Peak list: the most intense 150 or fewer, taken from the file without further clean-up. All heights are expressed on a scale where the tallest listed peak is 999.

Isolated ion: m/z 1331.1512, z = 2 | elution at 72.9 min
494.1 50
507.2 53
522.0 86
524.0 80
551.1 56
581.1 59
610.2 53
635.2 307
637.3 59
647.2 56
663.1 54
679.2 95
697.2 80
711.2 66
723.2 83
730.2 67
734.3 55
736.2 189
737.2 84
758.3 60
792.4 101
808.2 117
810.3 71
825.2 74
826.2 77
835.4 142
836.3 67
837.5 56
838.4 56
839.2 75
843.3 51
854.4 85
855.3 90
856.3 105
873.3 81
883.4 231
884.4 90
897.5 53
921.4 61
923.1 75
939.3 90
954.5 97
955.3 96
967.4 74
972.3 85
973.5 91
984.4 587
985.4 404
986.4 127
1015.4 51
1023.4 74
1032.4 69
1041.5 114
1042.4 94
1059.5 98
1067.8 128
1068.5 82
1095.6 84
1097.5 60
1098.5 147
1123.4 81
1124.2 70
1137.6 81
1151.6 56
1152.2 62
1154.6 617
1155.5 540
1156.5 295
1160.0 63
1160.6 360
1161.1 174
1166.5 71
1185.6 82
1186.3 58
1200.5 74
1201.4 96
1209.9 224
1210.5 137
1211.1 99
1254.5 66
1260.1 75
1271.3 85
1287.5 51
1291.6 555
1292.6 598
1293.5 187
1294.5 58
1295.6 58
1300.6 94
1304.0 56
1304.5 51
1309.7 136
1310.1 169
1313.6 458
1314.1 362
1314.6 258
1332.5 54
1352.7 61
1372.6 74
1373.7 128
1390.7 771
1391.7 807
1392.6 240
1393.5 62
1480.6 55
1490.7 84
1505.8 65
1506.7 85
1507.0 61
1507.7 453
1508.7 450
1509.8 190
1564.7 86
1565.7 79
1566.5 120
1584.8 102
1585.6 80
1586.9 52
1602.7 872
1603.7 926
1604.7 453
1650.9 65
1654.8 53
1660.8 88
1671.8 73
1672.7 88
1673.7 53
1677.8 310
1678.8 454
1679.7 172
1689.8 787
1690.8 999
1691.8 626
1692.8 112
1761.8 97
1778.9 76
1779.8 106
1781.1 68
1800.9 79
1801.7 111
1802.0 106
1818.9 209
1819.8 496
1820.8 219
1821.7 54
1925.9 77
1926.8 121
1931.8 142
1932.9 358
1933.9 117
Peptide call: GSVVGQAMLESPDVHGITFTGSTGTGR
Estimated probability: 99%
Mods: none
Calculated mass: 2660.2864 Da
Precursor mass error: +0.5 ppm
Explained intensity: 49%
Backbone bonds with an ion: 14 of 26
Measured neutral mass: 2660.288 Da
Residues the ladder does not order: G1-V4, G5-M8, G21-R27
Explained peaks: {"1690.8": "y17 iso1", "1603.7": "y16 iso1", "1602.7": "y16", "1391.7": "y14 iso1", "1689.8": "y17", "1390.7": "y14", "1154.6": "y12", "984.4": "y10", "1291.6": "y13", "1155.5": "y12 iso1", "1507.7": "b15", "1508.7": "b15 iso1", "985.4": "y10 iso1", "1677.8": "b17", "635.2": "y7", "1156.5": "b12", "883.4": "y9", "1818.9": "y18", "736.2": "y8", "1931.8": "y19", "1041.5": "b11-H2O", "1584.8": "y16-H2O", "1059.5": "b11", "1761.8": "b18-NH3", "954.5": "b10-H2O", "884.4": "y9 iso1", "1660.8": "b17-NH3", "1564.7": "b16", "972.3": "b10", "1490.7": "b15-NH3", "737.2": "y8 iso1", "1137.6": "y12-NH3", "1585.6": "y16-H2O iso1", "1565.7": "b16 iso1", "1800.9": "y18-H2O", "1925.9": "b19", "1778.9": "b18", "967.4": "y10-NH3", "1372.6": "y14-H2O", "1671.8": "y17-H2O", "730.2": "b8", "1254.5": "b13-NH3", "1505.8": "y15", "1160.0": "y23++", "1352.7": "b14-H2O", "1097.5": "y11"}

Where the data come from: Sample organism: Rhizobium cf. leguminosarum. Sample conditions: material: whole cell lysate; treatment: sulfoquinovose. Digestion of the proteins employed trypsin. Instrument and fragmentation method: LTQ Orbitrap Elite, CID. Fragment tolerance: 0.5 m/z.